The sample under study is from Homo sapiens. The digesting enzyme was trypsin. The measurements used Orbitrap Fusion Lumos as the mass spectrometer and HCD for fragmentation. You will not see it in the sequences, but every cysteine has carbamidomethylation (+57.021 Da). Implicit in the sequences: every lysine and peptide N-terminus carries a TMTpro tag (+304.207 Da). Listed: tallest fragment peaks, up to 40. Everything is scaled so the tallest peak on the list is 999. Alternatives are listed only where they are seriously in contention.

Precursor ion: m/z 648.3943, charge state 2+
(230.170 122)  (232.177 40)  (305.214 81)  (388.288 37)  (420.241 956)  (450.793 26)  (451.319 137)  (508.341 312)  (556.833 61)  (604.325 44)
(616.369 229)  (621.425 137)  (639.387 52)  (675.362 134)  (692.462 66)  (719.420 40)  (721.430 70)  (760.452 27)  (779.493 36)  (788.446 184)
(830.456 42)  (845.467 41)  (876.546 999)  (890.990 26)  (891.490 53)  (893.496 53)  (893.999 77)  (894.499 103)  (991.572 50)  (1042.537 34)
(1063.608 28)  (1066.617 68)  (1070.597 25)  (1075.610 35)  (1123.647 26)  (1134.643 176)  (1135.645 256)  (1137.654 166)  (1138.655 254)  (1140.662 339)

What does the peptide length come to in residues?
7 amino acid residues.

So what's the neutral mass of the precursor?
1294.774 Da [(m/z − 1.00728) × 2].

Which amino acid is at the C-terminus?
The residue is lysine (K).

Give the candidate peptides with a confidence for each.
1) DPSAIGK: 99%

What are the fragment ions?
| m/z | ion |
|---|---|
| 451.319 | y(1) |
| 508.341 | y(2) |
| 621.425 | y(3) |
| 692.462 | y(4) |
| 779.493 | y(5) |
| 876.546 | y(6) |
| 420.241 | b(1) |
| 604.325 | b(3) |
| 675.362 | b(4) |
| 788.446 | b(5) |
| 845.467 | b(6) |
| 760.452 | a(5) |
| 639.387 | precursor-H2O^2 |
| 305.214 | tag ion |

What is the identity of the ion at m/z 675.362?
Ion: b(4). m/z: 675.362. Corresponds to the first 4 residues (DPSA), charge 1+.